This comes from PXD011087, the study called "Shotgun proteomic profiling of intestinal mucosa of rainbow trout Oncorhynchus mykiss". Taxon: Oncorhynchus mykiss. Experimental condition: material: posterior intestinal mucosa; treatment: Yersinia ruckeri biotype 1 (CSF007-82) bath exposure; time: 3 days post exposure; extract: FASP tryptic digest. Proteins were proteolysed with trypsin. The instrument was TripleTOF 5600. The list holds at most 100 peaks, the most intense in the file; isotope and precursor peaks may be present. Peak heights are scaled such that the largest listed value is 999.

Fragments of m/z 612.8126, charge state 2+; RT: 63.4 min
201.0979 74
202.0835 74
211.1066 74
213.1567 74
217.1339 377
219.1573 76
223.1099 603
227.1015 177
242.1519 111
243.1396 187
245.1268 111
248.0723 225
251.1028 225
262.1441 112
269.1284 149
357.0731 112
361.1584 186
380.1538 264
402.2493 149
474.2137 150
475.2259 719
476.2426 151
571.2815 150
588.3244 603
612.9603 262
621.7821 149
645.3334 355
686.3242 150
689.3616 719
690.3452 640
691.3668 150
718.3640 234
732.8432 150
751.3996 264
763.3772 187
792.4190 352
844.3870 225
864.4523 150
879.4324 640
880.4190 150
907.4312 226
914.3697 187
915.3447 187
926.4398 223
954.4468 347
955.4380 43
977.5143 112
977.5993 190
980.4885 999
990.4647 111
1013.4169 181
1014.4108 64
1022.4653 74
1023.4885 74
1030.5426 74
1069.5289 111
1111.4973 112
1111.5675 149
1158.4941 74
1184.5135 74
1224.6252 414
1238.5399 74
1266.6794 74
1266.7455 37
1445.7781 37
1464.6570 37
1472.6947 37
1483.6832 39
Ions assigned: 980.49 y9, 879.43 y8, 588.32 y5, 1224.63 parent, 217.13 a2, 792.42 y7, 718.36 y6-NH3, 880.42 b8, 402.25 y4
Peptide candidates:
1) LMTSGFWGVAR (0.99)
Elemental formula: C56H85N15O14S | Calculated mass: 1223.6121 Da | Intensity explained: 27% | Cleavages seen: 6 of 10 | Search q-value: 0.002 | Neutral mass: 1223.611 Da